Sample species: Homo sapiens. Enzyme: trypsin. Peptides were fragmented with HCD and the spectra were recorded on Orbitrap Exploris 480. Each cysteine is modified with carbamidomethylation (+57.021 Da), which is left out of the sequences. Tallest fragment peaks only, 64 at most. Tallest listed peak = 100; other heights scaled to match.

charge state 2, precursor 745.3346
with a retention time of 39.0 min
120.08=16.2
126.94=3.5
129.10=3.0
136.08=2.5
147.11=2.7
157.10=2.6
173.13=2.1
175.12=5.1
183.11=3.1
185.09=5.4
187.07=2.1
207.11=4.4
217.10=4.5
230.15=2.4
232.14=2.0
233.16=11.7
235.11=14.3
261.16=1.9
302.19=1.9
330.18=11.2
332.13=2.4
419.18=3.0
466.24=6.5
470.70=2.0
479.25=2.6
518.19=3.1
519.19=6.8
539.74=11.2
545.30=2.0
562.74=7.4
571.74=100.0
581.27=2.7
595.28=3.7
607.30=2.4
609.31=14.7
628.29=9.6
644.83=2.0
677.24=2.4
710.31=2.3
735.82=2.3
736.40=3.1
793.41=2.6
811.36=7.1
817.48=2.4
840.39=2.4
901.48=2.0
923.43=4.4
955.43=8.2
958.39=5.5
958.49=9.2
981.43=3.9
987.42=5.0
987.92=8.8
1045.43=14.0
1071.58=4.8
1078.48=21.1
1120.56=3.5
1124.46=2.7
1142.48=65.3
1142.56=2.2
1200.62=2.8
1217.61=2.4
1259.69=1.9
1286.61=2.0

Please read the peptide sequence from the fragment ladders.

Precursor neutral mass is 1488.655 Da (m/z 745.3346, charge state 2+).

y series, read from the C-terminus, starting from water plus a proton (19.018):
y1 175.12: +156.10 = R
y2 232.14: +57.02 = G
y4 466.24: +234.10 = tentatively A + Y, or F + S, or H + P, order unknown
y5 581.27: +115.03 = D
y6 710.31: +129.04 = E
y7 811.36: +101.05 = T
y8 958.39: +147.03 = M(+15.99)
y9 1045.43: +87.04 = S
y10 1142.48: +97.05 = P
How far from the last y ion to MH+? 347.18 = a stretch that the mass alone does not identify

What the steps support is [gap 347.18]PSM(+15.99)TED[gap 234.10]GR; they leave the rest open.

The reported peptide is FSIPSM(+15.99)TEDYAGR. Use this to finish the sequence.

FSI weighs 347.185, for the gap of 347.18.
YA weighs 234.100, for the gap of 234.10.
Total: 1488.655 Da calculated, 1488.655 Da from the precursor.

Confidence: 99%
Fragment annotation: 120.08 (imm F); 136.08 (imm Y); 157.10 (PS-CO internal); 175.12 (y1); 185.09 (PS internal); 207.11 (a2); 217.10 (b2-H2O); 232.14 (y2); 235.11 (b2); 330.18 (b3-H2O); 332.13 (PSM(+15.99) internal); 466.24 (y4); 470.70 (y8-H2O^2); 539.74 (y10-CH4SO^2); 562.74 (y10-H2O^2); 571.74 (y10^2); 581.27 (y5); 628.29 (y11^2); 677.24 (PSM(+15.99)TED internal); 710.31 (y6); 811.36 (y7); 958.39 (y8); 981.43 (y9-CH4SO); 1045.43 (y9); 1078.48 (y10-CH4SO); 1124.46 (y10-H2O); 1142.48 (y10)